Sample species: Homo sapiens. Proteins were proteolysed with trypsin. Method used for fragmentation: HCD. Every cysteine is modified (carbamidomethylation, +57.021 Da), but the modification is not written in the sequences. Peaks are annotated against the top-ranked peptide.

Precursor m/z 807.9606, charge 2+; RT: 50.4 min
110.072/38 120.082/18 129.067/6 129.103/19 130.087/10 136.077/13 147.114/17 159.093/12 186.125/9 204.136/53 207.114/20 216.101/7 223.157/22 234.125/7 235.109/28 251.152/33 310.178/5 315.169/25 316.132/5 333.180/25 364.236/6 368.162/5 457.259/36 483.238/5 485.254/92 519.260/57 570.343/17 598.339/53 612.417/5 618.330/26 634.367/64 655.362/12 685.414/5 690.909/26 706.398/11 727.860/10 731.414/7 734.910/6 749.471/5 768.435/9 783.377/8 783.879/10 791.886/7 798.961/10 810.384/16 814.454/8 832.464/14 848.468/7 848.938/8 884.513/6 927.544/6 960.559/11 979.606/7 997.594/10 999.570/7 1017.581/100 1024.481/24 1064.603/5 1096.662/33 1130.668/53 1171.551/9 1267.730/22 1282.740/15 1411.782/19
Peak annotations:
147.11 y1
204.14 y2
333.18 y3
519.26 y4
618.33 y5
731.41 y6
832.46 y7
960.56 y8
1017.58 y9
1130.67 y10
1267.73 y11
634.37 y11^2+
690.91 y12^2+
235.11 b2
485.25 b4
598.34 b5
655.36 b6
884.51 b8
997.59 b9
1096.66 b10
1282.74 b11
1411.78 b12
706.40 b12^2+
734.91 b13^2+
129.10 y1-18
130.09 y1-17
186.13 y2-18
315.17 y3-18
814.45 y7-18
999.57 y9-18
207.11 a2
457.26 a4
570.34 a5
798.96 prec-18^2+
223.16 int LH-28
251.15 int LH
316.13 int WE
364.24 int LHI
110.07 imm H
120.08 imm F
159.09 imm W
Possible identities:
1. SFLHIGKTIVWEGK: very high, 99%
PTMs: none | Molecular formula: C77H119N19O19 | Error: +8.5 ppm | Explained intensity: 85% | Cleavages seen: 12 of 13 | Protein's organism: Homo sapiens | Measured neutral mass: 1613.907 Da